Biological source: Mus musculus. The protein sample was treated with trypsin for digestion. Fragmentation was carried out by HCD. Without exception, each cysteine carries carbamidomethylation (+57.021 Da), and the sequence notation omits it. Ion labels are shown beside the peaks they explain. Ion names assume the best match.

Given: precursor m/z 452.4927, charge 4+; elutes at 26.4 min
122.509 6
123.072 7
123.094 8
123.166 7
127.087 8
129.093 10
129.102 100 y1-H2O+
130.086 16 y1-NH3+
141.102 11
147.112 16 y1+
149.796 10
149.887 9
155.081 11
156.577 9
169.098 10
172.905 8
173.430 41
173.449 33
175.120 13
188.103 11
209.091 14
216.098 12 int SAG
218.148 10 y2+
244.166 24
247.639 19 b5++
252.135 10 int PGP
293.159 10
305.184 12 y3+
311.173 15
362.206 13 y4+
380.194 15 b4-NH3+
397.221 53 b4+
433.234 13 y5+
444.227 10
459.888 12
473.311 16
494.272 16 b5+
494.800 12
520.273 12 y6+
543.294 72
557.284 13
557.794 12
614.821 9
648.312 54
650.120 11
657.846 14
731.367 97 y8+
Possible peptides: {"NKPGPPAANTKPNSAGSAK": "almost certain"}
Modifications: none
Molecular formula: C76H127N25O26
Mass error: +1.8 ppm
Cleavages seen: 9 of 18
Protein's organism: Mus musculus
Measured neutral mass: 1805.942 Da
Order not fixed by the main ion series: N1-G4, P6-K11, P12-N13